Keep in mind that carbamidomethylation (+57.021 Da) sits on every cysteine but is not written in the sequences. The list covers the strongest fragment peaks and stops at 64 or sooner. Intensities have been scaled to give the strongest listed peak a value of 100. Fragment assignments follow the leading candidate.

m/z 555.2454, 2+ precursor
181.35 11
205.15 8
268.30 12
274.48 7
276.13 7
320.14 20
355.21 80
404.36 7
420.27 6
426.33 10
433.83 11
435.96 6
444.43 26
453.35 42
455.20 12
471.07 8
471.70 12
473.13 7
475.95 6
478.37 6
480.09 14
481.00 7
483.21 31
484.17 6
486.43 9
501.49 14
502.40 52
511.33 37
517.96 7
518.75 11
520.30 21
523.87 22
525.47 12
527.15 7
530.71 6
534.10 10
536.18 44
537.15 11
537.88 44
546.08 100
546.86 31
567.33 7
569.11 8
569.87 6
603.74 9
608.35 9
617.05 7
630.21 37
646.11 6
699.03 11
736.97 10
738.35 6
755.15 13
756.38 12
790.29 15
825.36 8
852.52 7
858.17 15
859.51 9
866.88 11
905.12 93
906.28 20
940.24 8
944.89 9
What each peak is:
268.30: y2
355.21: y3
502.40: y4
630.21: y5
790.29: y6
905.12: y7
453.35: y7++
205.15: b2
320.14: b3
480.09: b4
608.35: b5
755.15: b6
738.35: b6-NH3
825.36: b7-NH3
546.08: precursor-H2O++
906.28: y7 isotope
Matches: {"GFDCQFSSR[Label:13C(6)]": 0.99}
Molecular formula: C40[13C]6H66N14O16S
Monoisotopic mass: 1108.4703 Da
Mass error: +5.3 ppm
Explained intensity: 46%
Source protein: Alpha-mannosidase 2 (Man2a1, P27046)
Location: 1078-1086
Taxon: Mus musculus
Residues whose order the peaks leave open: G1-F2, S8-R9

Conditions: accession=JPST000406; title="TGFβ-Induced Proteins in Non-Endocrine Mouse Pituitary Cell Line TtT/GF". The sample was sourced from Mus musculus. Experimental condition: strain: TtT/GF; material: cultured cells; silac mix: vehicle (light) and SB431542 TGFβ receptor I inhibitor (heavy); fraction: fraction 11. Digest: trypsin. The experiment used LTQ Orbitrap as its mass spectrometer. Fragments were measured at unit resolution, so match them within 0.5 m/z.